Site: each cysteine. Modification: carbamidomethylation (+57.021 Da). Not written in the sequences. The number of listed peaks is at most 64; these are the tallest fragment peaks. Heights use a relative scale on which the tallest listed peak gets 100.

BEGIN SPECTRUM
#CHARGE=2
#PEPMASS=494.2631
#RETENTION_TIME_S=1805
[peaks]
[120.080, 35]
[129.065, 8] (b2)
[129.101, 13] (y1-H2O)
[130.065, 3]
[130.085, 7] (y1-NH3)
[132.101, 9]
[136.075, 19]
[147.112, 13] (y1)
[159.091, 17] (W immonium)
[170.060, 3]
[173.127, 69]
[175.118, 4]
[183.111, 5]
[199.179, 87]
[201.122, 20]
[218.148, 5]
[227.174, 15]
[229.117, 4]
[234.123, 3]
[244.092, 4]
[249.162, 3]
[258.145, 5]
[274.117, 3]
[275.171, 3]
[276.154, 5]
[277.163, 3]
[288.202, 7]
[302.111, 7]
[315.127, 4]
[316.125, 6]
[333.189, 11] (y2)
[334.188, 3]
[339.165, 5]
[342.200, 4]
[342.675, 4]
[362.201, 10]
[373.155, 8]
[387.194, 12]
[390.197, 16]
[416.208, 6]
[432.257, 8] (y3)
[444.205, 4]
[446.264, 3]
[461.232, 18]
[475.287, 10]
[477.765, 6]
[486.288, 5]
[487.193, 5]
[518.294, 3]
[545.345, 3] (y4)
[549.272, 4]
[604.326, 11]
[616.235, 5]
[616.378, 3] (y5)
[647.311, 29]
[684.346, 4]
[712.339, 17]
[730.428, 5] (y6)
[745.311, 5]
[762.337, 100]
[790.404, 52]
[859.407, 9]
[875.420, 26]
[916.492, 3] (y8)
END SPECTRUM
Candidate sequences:
#1 AGENAIVWK (confidence 90%)
PTMs: none; Molecular formula: C45H70N12O13; Calculated monoisotopic mass: 986.5185 Da; Precursor error: -7.0 ppm; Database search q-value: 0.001; Protein: AP-2 complex subunit mu (dpy-23, P35603); Organism: Caenorhabditis elegans; Order taken from the database: none

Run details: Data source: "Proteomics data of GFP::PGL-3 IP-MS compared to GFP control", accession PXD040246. The origin of the sample is Caenorhabditis elegans. The sample: material: embryos; treatment: heat stress (26 °C); extract: GFP-Trap immunoprecipitation. Peptides were generated by digestion with trypsin. Which instrument and fragmentation? Orbitrap Exploris 480 and HCD.